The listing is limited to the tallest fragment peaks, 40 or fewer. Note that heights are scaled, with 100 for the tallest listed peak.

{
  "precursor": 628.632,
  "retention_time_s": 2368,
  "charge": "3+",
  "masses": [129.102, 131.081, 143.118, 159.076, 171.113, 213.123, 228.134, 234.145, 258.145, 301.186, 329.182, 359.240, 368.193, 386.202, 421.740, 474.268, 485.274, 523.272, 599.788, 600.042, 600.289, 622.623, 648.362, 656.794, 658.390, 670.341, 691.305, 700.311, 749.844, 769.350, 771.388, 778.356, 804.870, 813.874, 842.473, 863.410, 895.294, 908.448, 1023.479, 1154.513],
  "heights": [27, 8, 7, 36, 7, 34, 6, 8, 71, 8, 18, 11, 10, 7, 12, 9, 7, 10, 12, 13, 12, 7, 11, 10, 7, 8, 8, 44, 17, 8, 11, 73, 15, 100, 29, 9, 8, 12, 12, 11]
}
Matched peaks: y16^2 at 813.874 | y15^2 at 778.356 | b3 at 258.145 | y13^2 at 700.311 | b2 at 159.076 | y1-H2O at 129.102 | b4 at 329.182 | y14^2 at 749.844 | y16-H2O^2 at 804.870 | y9 at 1023.479 | y8 at 908.448 | y10 at 1154.513 | y7 at 771.388 | y5 at 523.272 | b5-H2O at 368.193 | y12^2 at 656.794 | y17^2 at 863.410 | y2 at 234.145 | y6 at 670.341 | a2 at 131.081 | y13-H2O^2 at 691.305 | y15-H2O^2 at 769.350 | a4 at 301.186 | b5 at 386.202 | p-H2O^3 at 622.623 | internal VA at 171.113 | internal VA-CO at 143.118 | b6 at 485.274 | internal GVA at 228.134
Peptide: TGVAGVSSAMDHTFSTTSK (99%)
Calculated mass: 1882.8731 Da | Share of listed intensity explained: 79% | Backbone bonds with an ion: 13 of 18 | Source protein: Reticulon-1 (RTN1, Q16799) | Residues: 80-98 | Order taken from the database: T1-G2, S8-A9, S15-T17, S18-K19

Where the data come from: This sample is of Homo sapiens origin. Precursors were fragmented using HCD.